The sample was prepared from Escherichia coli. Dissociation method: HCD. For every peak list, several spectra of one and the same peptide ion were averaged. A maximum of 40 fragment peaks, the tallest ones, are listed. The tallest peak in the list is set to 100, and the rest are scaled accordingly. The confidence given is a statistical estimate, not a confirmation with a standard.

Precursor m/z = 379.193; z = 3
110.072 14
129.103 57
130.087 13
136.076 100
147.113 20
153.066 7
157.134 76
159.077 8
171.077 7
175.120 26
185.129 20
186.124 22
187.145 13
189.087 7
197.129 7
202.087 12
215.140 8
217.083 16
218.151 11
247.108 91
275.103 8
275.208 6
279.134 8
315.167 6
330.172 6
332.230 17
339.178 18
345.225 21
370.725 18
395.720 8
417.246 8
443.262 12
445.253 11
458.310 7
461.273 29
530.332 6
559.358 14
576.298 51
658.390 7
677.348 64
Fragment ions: y1-H2O 129.103, y1-NH3 130.087, Y immonium 136.076, y1 147.113, AL-CO internal 157.134, AL internal 185.129, GK internal 186.124, LT-CO internal 187.145, TD-CO internal 189.087, LT-H2O internal 197.129, LT internal 215.140, TD internal 217.083, a2 247.108, b2 275.103, y2 275.208, EGK internal 315.167, y6-H2O++ 330.172, y3 332.230, y6++ 339.178, y7++ 395.720, y4-H2O 443.262, y4 461.273, y5 576.298, y6 677.348
Leading candidate: E[Glu->pyro-Glu]YALTDEGKK
Confidence: near certain, 99%